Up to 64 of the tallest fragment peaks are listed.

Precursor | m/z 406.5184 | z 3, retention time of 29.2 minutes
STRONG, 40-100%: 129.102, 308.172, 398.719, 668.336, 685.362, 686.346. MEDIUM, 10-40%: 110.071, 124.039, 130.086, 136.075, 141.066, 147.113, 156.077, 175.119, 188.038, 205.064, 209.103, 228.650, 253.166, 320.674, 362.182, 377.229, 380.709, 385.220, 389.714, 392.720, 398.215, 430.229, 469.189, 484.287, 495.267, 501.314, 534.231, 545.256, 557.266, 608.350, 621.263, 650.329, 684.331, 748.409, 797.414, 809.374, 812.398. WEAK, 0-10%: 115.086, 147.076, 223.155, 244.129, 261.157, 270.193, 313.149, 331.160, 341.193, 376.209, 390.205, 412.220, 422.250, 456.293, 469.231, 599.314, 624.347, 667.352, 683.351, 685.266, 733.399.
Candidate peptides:
#1 AHVPQSEM(+15.99)M(+15.99)R (90%)
Modifications: oxidation on M8 and oxidation on M9
Theoretical neutral mass: 1216.5329 Da
Bond coverage: 5 of 9
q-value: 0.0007
Precursor neutral mass: 1216.533 Da
Identified fragments: 175.12 [y1], 469.19 [y3], 685.27 [y5], 209.10 [b2], 308.17 [b3], 534.23 [y4-CH4SO], 621.26 [y5-CH4SO], 110.07 [imm. H]

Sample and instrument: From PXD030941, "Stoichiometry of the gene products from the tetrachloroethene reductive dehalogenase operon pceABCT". Digestion was done with trypsin. Measured on Orbitrap Exploris 480.